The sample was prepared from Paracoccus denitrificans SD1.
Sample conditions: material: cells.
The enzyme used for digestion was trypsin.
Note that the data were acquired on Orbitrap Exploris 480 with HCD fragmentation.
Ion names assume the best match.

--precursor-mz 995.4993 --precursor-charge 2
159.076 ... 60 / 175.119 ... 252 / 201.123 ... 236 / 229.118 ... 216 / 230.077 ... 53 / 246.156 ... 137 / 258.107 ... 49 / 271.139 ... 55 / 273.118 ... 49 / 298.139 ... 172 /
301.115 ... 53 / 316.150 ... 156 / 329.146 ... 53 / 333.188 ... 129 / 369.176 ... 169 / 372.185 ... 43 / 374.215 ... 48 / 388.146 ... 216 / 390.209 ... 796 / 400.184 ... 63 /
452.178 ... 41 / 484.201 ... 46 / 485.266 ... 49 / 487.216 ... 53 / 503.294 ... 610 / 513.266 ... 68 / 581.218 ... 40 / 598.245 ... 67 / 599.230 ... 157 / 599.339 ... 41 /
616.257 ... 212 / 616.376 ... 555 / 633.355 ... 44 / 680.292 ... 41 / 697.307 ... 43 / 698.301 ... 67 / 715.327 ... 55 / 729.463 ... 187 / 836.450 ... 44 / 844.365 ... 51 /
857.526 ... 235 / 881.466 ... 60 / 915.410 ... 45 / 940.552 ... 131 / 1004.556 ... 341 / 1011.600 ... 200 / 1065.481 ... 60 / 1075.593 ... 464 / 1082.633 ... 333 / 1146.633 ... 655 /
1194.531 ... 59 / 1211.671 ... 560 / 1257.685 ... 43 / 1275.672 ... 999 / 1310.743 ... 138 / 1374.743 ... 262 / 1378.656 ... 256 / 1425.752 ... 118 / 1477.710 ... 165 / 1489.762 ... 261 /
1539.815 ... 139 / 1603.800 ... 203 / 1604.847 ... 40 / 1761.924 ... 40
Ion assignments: 175.119 (y(1)), 246.156 (y(2)), 333.188 (y(3)), 390.209 (y(4)), 503.294 (y(5)), 616.376 (y(6)), 729.463 (y(7)), 857.526 (y(8)), 1004.556 (y(9)), 1075.593 (y(10)), 1146.633 (y(11)), 1275.672 (y(12)), 1374.743 (y(13)), 1489.762 (y(14)), 1603.800 (y(15)), 229.118 (b(2)), 316.150 (b(3)), 616.257 (b(6)), 715.327 (b(7)), 844.365 (b(8)), 915.410 (b(9)), 940.552 (y(9)-CH4SO), 1011.600 (y(10)-CH4SO), 1082.633 (y(11)-CH4SO), 1211.671 (y(12)-CH4SO), 1310.743 (y(13)-CH4SO), 1539.815 (y(15)-CH4SO), 298.139 (b(3)-H2O), 369.176 (b(4)-H2O), 484.201 (b(5)-NH3), 598.245 (b(6)-H2O), 599.230 (b(6)-NH3), 697.307 (b(7)-H2O), 698.301 (b(7)-NH3), 201.123 (a(2)), 159.076 (int SA), 230.077 (int ND), 273.118 (int SAN), 301.115 (int AND), 329.146 (int NDV), 388.146 (int SAND), 400.184 (int ANDV)
Peptide: DLSANDVEAAM(+15.99)QIILGSAR (99%)
Mods: oxidation on M11 | Formula: C82H140N24O31S | Precursor error: +0.2 ppm | Intensity explained: 87% | Bonds covered: 17 of 18 | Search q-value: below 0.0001 | Protein's organism: Paracoccus denitrificans | Precursor neutral mass: 1988.984 Da